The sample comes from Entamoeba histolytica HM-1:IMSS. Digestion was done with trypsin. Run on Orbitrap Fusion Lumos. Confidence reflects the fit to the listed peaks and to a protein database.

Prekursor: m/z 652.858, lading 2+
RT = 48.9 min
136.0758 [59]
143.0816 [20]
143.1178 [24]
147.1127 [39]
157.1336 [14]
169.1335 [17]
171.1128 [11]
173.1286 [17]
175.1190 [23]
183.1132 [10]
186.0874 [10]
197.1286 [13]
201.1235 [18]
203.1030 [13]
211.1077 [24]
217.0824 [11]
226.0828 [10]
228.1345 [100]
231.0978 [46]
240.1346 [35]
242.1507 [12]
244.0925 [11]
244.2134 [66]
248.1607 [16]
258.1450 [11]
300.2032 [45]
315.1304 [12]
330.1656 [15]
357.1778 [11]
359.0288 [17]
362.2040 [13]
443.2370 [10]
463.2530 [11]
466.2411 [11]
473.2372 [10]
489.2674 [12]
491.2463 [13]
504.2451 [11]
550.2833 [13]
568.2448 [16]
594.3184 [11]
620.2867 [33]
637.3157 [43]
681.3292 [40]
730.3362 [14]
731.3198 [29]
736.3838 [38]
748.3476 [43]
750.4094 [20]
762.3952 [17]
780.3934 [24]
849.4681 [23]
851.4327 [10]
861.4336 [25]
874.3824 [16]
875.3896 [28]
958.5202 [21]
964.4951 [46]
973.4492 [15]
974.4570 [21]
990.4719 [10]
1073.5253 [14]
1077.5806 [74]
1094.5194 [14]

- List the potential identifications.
  1. VQIDIVSSSTQK [99%]

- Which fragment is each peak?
  147.11 y1, 211.11 b2-NH3, 228.13 b2, 258.15 y2-NH3, 357.18 internal QID, 463.25 y4, 550.28 y5, 594.32 y11-H2O++, 620.29 y6-NH3, 637.32 y6, 736.38 y7, 849.47 y8, 964.50 y9, 1077.58 y10